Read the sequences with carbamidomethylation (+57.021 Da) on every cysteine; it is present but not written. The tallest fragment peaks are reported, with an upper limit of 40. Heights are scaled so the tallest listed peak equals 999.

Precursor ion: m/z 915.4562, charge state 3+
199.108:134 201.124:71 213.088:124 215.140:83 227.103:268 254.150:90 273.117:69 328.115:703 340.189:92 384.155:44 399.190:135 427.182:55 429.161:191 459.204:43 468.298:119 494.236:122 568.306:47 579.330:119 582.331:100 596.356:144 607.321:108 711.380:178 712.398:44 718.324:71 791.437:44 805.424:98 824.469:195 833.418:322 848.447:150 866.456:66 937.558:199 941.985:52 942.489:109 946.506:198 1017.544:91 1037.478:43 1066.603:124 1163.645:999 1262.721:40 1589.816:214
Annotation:
y4 468.298
y5 596.356
y6 711.380
y7 824.469
y8 937.558
y9 1066.603
y10 1163.645
y10^2+ 582.331
y11 1262.721
y14 1589.816
b2 215.140
y2-17 201.124
y5-17 579.330
b3-18 254.150
b6-17 718.324
b9-17 1037.478
int(TP) 199.108
int(PD) 213.088
int(PE) 227.103
int(PDD) 328.115
int(PEL) 340.189
int(TGNW) 459.204
int(LDQH) 494.236
int(PELLD) 568.306
Sequence: ITGNWYGYVTPDDVPELLDQHIAK [90%]
PTMs: none; Chemical formula: C126H186N30O39; Theoretical neutral mass: 2743.3493 Da; Precursor error: -0.9 ppm; Matched intensity: 71%; Bond coverage: 10 of 23; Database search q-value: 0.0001; Precursor neutral mass: 2743.347 Da; Order not fixed by the main ion series: I1-T2, G3-T10, P11-D13, H21-K24

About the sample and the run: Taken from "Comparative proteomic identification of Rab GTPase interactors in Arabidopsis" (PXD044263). The biological source of the sample is Arabidopsis thaliana. Recorded for this sample: strain: Col-0; material: roots; treatment: naphthyl acetic acid; dose: 5 µM; time: 3 days after treatment (17 days growth); medium: 0.3x Murashige and Skoog, 1% sucrose, liquid; extract: anti-GFP co-immunoprecipitation of crosslinked microsomes. The proteins underwent trypsin digestion. The spectra were recorded on Q Exactive.